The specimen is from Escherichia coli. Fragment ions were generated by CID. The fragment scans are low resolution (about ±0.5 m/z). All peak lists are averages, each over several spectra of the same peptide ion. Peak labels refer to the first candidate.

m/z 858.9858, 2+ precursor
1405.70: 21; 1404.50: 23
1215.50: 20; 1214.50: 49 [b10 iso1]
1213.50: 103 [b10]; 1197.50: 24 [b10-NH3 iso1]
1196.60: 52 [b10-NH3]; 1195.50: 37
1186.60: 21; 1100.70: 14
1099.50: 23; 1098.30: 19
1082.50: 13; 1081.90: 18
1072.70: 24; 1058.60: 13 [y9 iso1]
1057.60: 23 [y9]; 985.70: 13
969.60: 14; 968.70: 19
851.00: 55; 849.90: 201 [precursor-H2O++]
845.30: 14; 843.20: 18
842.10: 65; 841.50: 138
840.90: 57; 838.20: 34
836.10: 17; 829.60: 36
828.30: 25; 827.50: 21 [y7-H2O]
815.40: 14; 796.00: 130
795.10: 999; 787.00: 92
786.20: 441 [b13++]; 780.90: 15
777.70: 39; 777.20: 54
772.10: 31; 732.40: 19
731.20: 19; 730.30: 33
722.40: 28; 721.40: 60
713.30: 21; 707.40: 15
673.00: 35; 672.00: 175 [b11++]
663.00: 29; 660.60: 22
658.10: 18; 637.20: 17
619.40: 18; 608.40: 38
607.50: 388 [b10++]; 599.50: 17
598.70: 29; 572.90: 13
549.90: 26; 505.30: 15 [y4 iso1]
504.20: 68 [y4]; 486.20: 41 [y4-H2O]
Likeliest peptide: RRPYSVILLDEVEK
Match confidence: 99%
Modifications: none; Intensity explained: 39%; Cleavages seen: 4 of 13